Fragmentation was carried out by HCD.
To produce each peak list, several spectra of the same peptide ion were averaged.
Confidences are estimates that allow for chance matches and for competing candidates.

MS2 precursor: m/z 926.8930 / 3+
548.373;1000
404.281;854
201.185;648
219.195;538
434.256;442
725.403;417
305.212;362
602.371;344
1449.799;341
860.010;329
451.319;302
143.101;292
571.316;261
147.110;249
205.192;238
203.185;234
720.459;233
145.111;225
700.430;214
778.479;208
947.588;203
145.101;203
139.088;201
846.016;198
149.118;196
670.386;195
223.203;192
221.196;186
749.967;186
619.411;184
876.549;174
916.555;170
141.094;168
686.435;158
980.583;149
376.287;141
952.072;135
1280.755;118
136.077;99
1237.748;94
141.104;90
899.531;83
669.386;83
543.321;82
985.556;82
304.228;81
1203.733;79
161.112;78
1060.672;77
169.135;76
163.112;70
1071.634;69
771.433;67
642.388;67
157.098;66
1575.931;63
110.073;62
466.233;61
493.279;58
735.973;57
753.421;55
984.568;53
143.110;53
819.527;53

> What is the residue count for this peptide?
18 residues in total.

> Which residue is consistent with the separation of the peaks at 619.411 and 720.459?
Subtraction gives 101.048, which matches the residue mass of threonine (T) (101.048).

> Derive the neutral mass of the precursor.
2777.657 Da, i.e. (m/z − 1.00728) × 3.

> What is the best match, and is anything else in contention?
[+304.2054]-EHVTK[+304.2054]PVVGYIAGVTAPK[+304.2054]
Confidence in the match: near certain
Other candidates: none

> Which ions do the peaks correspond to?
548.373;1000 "y2"
404.281;854 "?"
201.185;648 "?"
219.195;538 "?"
434.256;442 "b1"
725.403;417 "?"
305.212;362 "tag ion"
602.371;344 "b5^2"
1449.799;341 "?"
860.010;329 "b10^2"
451.319;302 "y1"
143.101;292 "?"
571.316;261 "b2"
147.110;249 "?"
205.192;238 "?"
203.185;234 "?"
720.459;233 "y4"
145.111;225 "?"
700.430;214 "b7^2"
778.479;208 "b9^2"
947.588;203 "y7"
145.101;203 "?"
139.088;201 "?"
846.016;198 "?"
149.118;196 "?"
670.386;195 "b3"
223.203;192 "?"
221.196;186 "?"
749.967;186 "b8^2"
619.411;184 "y3"
876.549;174 "y6"
916.555;170 "b11^2"
141.094;168 "?"
686.435;158 "?"
980.583;149 "b13^2"
376.287;141 "?"
952.072;135 "b12^2"
1280.755;118 "y10"
136.077;99 "Y immonium"
1237.748;94 "?"
141.104;90 "?"
899.531;83 "?"
669.386;83 "?"
543.321;82 "a2"
985.556;82 "?"
304.228;81 "?"
1203.733;79 "b5"
161.112;78 "?"
1060.672;77 "y8"
169.135;76 "?"
163.112;70 "?"
1071.634;69 "b15-18^2"
771.433;67 "b4"
642.388;67 "a3"
157.098;66 "int VG"
1575.931;63 "?"
110.073;62 "H immonium"
466.233;61 "?"
493.279;58 "?"
735.973;57 "?"
753.421;55 "b4-18"
984.568;53 "?"
143.110;53 "?"
819.527;53 "y5"

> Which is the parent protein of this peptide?
Succinate--CoA ligase [ADP-forming] subunit alpha (sucD, P0AGE9), residues 224 to 241.

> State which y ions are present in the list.
y1, y2, y3, y4, y5, y6, y7, y8 and y10.

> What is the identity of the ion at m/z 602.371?
That's b5^2 at m/z 602.371, in other words the first 5 residues (EHVTK), charge 2+.